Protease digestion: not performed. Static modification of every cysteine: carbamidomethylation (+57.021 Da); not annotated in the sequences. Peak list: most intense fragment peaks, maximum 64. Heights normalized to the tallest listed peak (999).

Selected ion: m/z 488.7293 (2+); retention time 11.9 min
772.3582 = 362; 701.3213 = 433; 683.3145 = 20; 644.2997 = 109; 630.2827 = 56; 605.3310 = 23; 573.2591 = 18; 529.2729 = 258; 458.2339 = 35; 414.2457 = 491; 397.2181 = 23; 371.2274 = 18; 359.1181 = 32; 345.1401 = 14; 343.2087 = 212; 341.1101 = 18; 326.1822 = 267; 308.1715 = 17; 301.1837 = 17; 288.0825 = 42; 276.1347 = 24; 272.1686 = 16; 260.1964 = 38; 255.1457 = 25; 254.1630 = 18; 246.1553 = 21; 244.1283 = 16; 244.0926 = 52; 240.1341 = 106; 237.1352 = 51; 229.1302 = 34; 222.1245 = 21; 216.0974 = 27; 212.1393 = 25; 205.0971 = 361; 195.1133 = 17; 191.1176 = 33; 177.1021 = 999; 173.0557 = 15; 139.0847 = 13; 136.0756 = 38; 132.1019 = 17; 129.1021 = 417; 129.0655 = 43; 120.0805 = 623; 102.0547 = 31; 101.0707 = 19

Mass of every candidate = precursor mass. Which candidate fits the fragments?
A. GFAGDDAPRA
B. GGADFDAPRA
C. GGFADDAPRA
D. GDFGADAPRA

The answer is A. Matched ions (b and y): 9 for A, 4 for B, 5 for C and 5 for D.

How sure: confident, 99%
Fragment ions:
m/z 246.16: y2
m/z 343.21: y3
m/z 414.25: y4
m/z 529.27: y5
m/z 644.30: y6
m/z 701.32: y7
m/z 772.36: y8
m/z 205.10: b2
m/z 276.13: b3
m/z 229.13: y2-NH3
m/z 326.18: y3-NH3
m/z 397.22: y4-NH3
m/z 683.31: y7-H2O
m/z 177.10: a2
m/z 101.07: AG-CO internal
m/z 129.07: AG internal
m/z 173.06: GD internal
m/z 244.09: AGD internal
m/z 254.16: PR internal
m/z 288.08: GDD internal
m/z 359.12: AGDD internal
m/z 120.08: imm F